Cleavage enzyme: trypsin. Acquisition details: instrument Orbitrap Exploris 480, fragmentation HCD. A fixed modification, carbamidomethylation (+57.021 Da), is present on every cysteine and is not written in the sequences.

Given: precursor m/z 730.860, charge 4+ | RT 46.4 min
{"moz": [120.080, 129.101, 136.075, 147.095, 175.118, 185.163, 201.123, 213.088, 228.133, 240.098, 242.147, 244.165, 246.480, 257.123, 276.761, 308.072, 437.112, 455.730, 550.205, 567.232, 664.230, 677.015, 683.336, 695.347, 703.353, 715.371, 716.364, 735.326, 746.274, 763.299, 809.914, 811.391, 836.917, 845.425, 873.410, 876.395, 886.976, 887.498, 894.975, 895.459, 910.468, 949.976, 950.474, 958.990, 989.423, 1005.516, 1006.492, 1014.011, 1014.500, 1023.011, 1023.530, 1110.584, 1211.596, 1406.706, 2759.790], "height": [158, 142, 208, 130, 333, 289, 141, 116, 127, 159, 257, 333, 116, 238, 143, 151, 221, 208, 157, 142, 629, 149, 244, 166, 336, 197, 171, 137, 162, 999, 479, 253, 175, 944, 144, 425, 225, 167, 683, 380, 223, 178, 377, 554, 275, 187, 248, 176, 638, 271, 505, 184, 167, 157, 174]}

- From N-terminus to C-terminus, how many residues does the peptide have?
  Peptide length = 25 residues.

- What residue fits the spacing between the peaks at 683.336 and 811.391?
  The separation is 128.055, consistent with glutamine (Q) at residue mass 128.059.

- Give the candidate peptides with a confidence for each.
  1. M[Oxidation]CELNVIQQVANVGHTSIVQNAWHR, confident, 99%

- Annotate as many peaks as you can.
  175.118 [y1] | 683.336 [y5] | 811.391 [y6] | 910.468 [y7] | 455.730 [y7^2] | 1023.530 [y8] | 1110.584 [y9] | 703.353 [y12^2] | 809.914 [y14^2] | 845.425 [y15^2] | 894.975 [y16^2] | 958.990 [y17^2] | 1023.011 [y18^2] | 308.072 [b2] | 437.112 [b3] | 550.205 [b4] | 664.230 [b5] | 763.299 [b6] | 876.395 [b7] | 836.917 [y15-NH3^2] | 949.976 [y17-H2O^2] | 950.474 [y17-NH3^2] | 1014.011 [y18-H2O^2] | 1014.500 [y18-NH3^2] | 746.274 [b6-NH3] | 201.123 [internal-SI] | 228.133 [internal-LN] | 242.147 [internal-IQ] | 257.123 [internal-QQ]